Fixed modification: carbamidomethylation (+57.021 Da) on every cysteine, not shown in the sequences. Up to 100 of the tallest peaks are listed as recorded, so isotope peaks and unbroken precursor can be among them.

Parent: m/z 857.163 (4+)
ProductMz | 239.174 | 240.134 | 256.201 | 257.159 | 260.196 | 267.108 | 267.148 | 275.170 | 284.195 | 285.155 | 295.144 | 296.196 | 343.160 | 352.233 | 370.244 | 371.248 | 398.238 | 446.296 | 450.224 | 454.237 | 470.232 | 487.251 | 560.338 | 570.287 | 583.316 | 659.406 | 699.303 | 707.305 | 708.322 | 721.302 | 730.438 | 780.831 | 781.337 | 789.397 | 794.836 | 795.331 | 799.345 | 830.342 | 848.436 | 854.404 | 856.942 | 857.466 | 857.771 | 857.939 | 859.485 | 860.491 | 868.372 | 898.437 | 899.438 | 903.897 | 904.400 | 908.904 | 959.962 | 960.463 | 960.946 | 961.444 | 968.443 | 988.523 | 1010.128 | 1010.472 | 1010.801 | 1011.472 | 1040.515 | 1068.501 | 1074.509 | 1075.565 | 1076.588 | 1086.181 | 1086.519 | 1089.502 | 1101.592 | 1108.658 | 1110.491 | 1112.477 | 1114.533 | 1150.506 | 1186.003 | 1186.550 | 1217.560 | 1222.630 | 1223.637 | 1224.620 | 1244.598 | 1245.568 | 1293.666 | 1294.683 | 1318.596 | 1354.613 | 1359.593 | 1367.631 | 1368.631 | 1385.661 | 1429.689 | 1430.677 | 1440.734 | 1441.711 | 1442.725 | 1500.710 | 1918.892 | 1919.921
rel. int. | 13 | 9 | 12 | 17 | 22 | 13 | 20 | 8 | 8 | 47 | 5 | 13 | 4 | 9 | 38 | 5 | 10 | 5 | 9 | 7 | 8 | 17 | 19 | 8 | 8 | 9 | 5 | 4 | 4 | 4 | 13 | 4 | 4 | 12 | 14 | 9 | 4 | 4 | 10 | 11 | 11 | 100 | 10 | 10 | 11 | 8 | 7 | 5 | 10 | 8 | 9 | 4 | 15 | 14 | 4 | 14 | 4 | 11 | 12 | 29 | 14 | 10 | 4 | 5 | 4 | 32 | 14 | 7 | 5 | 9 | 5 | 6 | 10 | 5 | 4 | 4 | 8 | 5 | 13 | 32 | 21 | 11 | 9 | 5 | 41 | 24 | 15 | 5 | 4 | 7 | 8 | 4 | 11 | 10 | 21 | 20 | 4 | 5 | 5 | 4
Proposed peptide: GLGGIFFDDQNNKTPDEHFAFSEEAVNSVIK
Est. probability: 99%
Mods: none
Molecular formula: C153H225N39O51
Calculated mass: 3424.6212 Da
Share of listed intensity explained: 41%
Bonds covered: 17 of 30
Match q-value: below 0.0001
Protein match: coproporphyrinogen oxidase (PTTT1_LOCUS49914, A0A8J9T6A5)
Protein positions: 185-215
Species: Phaeodactylum tricornutum
Stretches of unproven order: G1-G4, D8-K13, P15-E17, S28-V29, I30-K31
Ions assigned:
- b4, 285.155
- y12, 1293.666
- a5, 370.244
- y10, 1075.565
- y11, 1222.630
- y18²⁺, 1010.472
- y2, 260.196
- y13, 1440.734
- y11 M+1, 1223.637
- b4-H2O, 267.148
- y5, 560.338
- a4, 257.159
- y17²⁺, 959.962
- y17²⁺ M+1, 960.463
- y7, 730.438
- y26³⁺, 1010.128
- y14²⁺, 789.397
- y9, 988.523
- y8, 859.485
- b5, 398.238
- y6, 659.406
- y8 M+1, 860.491
- y24²⁺, 1367.631
- y4, 446.296
- a5 M+1, 371.248
- y17, 1918.892

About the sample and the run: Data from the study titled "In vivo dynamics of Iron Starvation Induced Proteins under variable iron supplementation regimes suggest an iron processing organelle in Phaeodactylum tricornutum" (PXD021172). This one is from Phaeodactylum tricornutum. Experimental condition: material: cells. The protease here was trypsin. Instrument for these spectra: Q Exactive Plus.